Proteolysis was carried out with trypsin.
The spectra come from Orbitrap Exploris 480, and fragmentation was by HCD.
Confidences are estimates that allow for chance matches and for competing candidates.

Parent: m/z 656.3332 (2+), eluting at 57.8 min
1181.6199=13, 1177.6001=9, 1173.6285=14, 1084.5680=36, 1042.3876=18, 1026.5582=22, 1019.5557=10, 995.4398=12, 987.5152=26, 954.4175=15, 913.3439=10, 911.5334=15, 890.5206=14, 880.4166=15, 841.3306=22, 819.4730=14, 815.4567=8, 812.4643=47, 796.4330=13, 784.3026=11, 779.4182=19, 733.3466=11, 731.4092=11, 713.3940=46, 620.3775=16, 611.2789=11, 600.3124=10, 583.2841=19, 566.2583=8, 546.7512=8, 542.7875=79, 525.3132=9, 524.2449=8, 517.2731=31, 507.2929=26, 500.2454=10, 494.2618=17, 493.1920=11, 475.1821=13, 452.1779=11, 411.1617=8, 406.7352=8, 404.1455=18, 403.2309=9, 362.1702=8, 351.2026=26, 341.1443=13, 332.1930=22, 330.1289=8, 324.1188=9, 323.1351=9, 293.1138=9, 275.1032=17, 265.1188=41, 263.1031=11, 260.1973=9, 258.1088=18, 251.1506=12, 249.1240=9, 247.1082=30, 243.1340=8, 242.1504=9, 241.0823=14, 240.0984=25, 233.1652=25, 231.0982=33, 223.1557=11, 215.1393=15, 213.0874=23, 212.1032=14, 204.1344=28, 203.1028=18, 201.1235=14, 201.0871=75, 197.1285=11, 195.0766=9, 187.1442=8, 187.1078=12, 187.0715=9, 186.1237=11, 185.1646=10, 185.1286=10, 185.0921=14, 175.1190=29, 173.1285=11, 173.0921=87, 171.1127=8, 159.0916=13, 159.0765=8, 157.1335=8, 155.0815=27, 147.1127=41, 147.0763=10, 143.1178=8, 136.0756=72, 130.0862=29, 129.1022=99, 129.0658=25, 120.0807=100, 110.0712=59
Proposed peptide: EYEAAQIGVFGK (0.99)
Mods: none; Molecular formula: C60H90N14O19; Precursor error: +0.9 ppm; Bond coverage: 7 of 11; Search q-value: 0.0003; Residues the ladder does not order: E1-Y2, E3-A4, A5-Q6, G8-V9
Fragment ions:
147.1127: y1
204.1344: y2
351.2026: y3
507.2929: y5
620.3775: y6
819.4730: y8
1019.5557: y10
293.1138: b2
493.1920: b4
129.1022: y1-H2O
130.0862: y1-NH3
186.1237: y2-H2O
187.1078: y2-NH3
731.4092: y7-NH3
275.1032: b2-H2O
404.1455: b3-H2O
475.1821: b4-H2O
265.1188: a2
120.0807: immonium F
136.0756: immonium Y